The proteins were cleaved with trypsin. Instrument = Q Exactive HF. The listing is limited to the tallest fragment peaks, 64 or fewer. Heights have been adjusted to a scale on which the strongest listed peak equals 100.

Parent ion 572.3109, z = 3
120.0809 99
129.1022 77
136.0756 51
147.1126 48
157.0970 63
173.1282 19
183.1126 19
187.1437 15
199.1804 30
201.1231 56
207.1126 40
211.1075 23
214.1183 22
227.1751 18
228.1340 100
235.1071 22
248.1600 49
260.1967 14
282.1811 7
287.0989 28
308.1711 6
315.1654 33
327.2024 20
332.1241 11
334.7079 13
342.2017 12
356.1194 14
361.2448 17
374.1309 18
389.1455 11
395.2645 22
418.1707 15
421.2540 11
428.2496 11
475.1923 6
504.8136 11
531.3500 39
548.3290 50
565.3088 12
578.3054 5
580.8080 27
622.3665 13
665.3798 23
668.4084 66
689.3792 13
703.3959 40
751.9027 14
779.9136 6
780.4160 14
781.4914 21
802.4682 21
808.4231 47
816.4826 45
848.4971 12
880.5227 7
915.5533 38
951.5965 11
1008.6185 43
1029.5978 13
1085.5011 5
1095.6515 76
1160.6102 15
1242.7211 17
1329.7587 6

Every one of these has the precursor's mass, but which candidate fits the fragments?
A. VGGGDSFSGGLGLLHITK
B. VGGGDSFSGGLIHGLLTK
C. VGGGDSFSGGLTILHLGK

B, peptide VGGGDSFSGGLIHGLLTK.

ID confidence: near certain
Ion assignments: 120.0809 [imm. F]; 129.1022 [a2]; 147.1126 [y1]; 157.0970 [b2]; 199.1804 [int(LI-CO)]; 207.1126 [int(SF-CO)]; 214.1183 [b3]; 227.1751 [int(LI)]; 228.1340 [int(GGL)]; 235.1071 [int(SF)]; 248.1600 [y2]; 287.0989 [int(GGGD)]; 308.1711 [int(IHG)]; 315.1654 [int(SGGL)]; 334.7079 [y6++]; 361.2448 [y3]; 421.2540 [int(GLIH)]; 504.8136 [y10++]; 531.3500 [y5]; 548.3290 [y11++]; 665.3798 [y13++]; 668.4084 [y6]; 779.9136 [y16++]; 781.4914 [y7]; 808.4231 [y17++]; 951.5965 [y9]; 1008.6185 [y10]; 1095.6515 [y11]; 1242.7211 [y12]; 1329.7587 [y13]